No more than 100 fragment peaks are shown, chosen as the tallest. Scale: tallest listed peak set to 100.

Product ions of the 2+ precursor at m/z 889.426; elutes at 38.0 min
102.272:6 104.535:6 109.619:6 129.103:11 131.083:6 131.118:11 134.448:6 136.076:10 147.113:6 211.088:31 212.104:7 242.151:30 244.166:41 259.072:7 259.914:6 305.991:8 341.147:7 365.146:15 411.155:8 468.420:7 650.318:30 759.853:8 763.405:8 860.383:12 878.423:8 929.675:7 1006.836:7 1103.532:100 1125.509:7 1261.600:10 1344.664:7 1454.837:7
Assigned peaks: [(147.113, "y1"), (244.166, "y2"), (650.318, "y5"), (763.405, "y6"), (878.423, "y7"), (1103.532, "y9"), (1261.600, "y11"), (242.151, "b2"), (129.103, "y1-H2O"), (759.853, "y13-H2O(2+)"), (341.147, "PQD internal"), (136.076, "Imm-Y")]
Sequence: IQQM(+15.99)GTPQDIYNEPK
Est. probability: 99%
Modifications: oxidation on M4 | Calculated mass: 1776.8353 Da | Share of listed intensity explained: 60% | Protein match: Spermidine/putrescine import ATP-binding protein PotA (potA, Q18AM3)

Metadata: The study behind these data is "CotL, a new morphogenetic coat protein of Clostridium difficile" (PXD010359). The specimen is from Clostridioides difficile 630. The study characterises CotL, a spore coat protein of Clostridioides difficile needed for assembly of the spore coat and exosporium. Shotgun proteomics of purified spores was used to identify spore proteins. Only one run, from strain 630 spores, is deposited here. Conditions of this sample: strain: 630; material: spores; extract: total spore proteins, urea 8 M. Enzyme: trypsin. Acquired on Q Exactive HF with HCD.